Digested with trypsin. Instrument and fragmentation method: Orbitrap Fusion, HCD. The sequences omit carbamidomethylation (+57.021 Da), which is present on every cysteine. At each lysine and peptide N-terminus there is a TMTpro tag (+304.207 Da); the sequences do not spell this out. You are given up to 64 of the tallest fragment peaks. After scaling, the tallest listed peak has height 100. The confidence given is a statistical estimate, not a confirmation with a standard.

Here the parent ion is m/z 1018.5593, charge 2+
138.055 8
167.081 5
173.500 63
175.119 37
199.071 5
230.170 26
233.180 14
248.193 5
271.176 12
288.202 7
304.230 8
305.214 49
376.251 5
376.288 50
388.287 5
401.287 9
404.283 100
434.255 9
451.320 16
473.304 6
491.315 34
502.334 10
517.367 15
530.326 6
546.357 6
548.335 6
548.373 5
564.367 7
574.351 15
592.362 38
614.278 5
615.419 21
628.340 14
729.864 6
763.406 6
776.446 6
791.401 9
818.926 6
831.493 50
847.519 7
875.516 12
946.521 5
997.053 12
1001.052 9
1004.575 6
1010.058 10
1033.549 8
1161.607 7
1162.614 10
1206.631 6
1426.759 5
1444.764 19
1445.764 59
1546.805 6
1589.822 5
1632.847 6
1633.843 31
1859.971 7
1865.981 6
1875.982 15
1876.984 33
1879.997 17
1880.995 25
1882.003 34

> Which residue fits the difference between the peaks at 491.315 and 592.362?
The residue mass of threonine (T) is 101.048, which matches the gap of 101.047.

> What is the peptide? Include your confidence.
1. VSTPSVQSDSEITILR [high]

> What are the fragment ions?
| m/z | ion |
|---|---|
| 175.12 | y1 |
| 271.18 | y2-NH3 |
| 288.20 | y2 |
| 305.21 | cleaved tag |
| 376.29 | a1 |
| 401.29 | y3 |
| 404.28 | b1 |
| 473.30 | b2-H2O |
| 491.32 | b2 |
| 502.33 | y4 |
| 564.37 | a3 |
| 574.35 | b3-H2O |
| 592.36 | b3 |
| 614.28 | int PSVQSD |
| 615.42 | y5 |
| 776.45 | b5 |
| 831.49 | y7 |
| 847.52 | a6 |
| 875.52 | b6 |
| 946.52 | y8 |
| 1010.06 | precursor-NH3++ |
| 1033.55 | y9 |
| 1161.61 | y10 |
| 1426.76 | y13-H2O |
| 1444.76 | y13 |
| 1632.85 | y15 |

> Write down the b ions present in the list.
b1, b2, b3, b5 and b6.

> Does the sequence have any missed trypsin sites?
Missed cleavages: none.

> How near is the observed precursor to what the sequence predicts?
Theory gives m/z 1018.5634; the error is then -4.0 ppm.

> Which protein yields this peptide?
N-acetylaspartylglutamate synthase (Rimkla, D4A7C3), residues 74 to 89.